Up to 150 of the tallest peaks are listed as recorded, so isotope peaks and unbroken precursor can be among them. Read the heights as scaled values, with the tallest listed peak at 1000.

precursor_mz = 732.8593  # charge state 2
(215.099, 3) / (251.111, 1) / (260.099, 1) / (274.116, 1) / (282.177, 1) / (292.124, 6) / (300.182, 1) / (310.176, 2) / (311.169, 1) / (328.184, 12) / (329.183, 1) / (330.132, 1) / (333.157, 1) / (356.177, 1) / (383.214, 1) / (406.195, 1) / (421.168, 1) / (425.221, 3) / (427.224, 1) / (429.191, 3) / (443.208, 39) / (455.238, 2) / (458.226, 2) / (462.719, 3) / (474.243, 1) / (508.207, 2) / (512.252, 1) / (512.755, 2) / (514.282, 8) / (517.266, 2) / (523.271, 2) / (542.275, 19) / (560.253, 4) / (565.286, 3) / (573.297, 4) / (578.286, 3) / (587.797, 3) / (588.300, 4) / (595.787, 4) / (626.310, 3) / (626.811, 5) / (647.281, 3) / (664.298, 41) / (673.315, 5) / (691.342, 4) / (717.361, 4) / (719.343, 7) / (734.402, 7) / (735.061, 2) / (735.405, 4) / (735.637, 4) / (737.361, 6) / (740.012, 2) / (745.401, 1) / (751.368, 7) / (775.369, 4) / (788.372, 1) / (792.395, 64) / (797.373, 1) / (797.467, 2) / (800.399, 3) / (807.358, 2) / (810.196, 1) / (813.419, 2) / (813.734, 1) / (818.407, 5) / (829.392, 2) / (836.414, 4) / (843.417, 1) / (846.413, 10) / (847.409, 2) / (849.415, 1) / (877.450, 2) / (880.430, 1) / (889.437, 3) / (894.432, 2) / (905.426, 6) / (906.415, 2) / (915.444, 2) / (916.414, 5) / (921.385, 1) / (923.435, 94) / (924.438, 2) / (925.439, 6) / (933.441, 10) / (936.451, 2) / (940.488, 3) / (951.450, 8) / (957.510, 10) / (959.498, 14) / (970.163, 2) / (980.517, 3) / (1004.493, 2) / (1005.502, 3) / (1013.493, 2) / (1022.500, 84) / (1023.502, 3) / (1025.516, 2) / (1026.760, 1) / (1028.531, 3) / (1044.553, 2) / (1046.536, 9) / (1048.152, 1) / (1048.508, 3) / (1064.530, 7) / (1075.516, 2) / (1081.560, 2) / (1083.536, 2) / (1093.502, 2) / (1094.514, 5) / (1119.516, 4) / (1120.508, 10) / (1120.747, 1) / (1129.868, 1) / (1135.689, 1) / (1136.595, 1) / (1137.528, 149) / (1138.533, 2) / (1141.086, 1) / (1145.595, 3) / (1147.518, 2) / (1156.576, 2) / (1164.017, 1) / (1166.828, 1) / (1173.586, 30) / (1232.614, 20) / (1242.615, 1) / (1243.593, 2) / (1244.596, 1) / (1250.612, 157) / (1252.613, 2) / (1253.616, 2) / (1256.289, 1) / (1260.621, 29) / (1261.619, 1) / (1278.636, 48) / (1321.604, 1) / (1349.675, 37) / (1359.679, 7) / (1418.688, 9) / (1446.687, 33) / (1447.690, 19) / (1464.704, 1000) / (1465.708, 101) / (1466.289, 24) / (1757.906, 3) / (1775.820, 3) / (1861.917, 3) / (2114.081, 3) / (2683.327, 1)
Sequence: DVIDVMKRSESW
Confidence: 0.99
Alternative assignments: none in contention
PTMs: none | Calculated monoisotopic mass: 1463.7079 Da | Precursor mass error: -2.6 ppm | Intensity explained: 82% | Bonds covered: 11 of 11 | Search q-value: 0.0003
Marked peaks: 215.099 = b2, 274.116 = y2-H2O, 292.124 = y2, 310.176 = b3-H2O, 328.184 = b3, 329.183 = b3 isotope, 421.168 = y3, 443.208 = b4, 514.282 = a5, 542.275 = b5, 578.286 = b10-H2O++, 647.281 = y5-NH3, 664.298 = y5, 673.315 = b6, 775.369 = y6-NH3, 792.395 = y6, 905.426 = y7-H2O, 906.415 = y7-NH3, 923.435 = y7, 924.438 = y7 isotope, 940.488 = b8-NH3, 957.510 = b8, 1004.493 = y8-H2O, 1022.500 = y8, 1023.502 = y8 isotope, 1044.553 = b9, 1119.516 = y9-H2O, 1120.508 = y9-NH3, 1137.528 = y9, 1138.533 = y9 isotope, 1145.595 = a10, 1173.586 = b10, 1232.614 = a11, 1242.615 = b11-H2O, 1243.593 = b11-NH3, 1244.596 = b11-NH3 isotope, 1250.612 = y10, 1260.621 = b11, 1261.619 = b11 isotope, 1349.675 = y11, 1464.704 = precursor, 1465.708 = precursor isotope

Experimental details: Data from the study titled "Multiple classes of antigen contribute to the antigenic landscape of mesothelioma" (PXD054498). Taxon: Homo sapiens. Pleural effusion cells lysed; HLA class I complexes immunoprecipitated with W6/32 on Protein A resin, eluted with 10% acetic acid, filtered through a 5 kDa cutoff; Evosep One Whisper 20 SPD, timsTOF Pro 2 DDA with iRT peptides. The sample: material: pleural effusion cells; clinical group: epithelioid malignant pleural mesothelioma; extract: HLA class I peptides (W6/32 immunoprecipitation). The peptides were not produced by a protease digestion step. Acquisition instrument: Bruker Daltonics timsTOF series.